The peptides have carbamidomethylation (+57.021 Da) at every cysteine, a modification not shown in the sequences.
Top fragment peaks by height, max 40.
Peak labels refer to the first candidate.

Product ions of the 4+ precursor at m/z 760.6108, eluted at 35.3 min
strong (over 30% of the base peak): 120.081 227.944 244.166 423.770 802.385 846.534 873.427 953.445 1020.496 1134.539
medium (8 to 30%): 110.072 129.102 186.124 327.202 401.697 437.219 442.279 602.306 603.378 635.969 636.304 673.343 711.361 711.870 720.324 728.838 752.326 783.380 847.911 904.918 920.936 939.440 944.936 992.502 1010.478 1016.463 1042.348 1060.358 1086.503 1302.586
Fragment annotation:
244.166: y2 +PK
846.534: y7
423.770: y7(2+)
904.918: y15(2+)
953.445: y16(2+) +P
635.969: y16(3+)
1010.478: y17(2+) +N
442.279: b4
602.306: b5 +C
673.343: b6 +A
802.385: b7 +E
401.697: b7(2+)
873.427: b8 +A
437.219: b8(2+)
1020.496: b9 +F
1134.539: b10 +N
129.102: y1-H2O
944.936: y16-NH3(2+)
120.081: b2-NH3(2+)
992.502: a9
603.378: internal-PRVIH
110.072: immonium H
636.304: y16(3+) M+1
Proposed peptide: RVSVCAEAFNPDEEEEDTDPRVIHPK, 90%
Modifications: only the fixed ones
Elemental formula: C128H199N37O47S
Calculated mass: 3038.4040 Da
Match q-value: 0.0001
Order not shown by the fragments: R1-V4, D12-D19, P20-H24, P25-K26

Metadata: Species listed for the study: Mus musculus and Heterocephalus glaber. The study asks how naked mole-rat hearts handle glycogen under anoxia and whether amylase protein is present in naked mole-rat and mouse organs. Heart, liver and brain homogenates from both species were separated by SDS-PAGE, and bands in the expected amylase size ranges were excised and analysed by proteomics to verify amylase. Experimental condition: extract: in-gel tryptic digest. The proteins had been digested by trypsin. Tandem mass spectra were obtained on Orbitrap Exploris 480 by means of HCD fragmentation.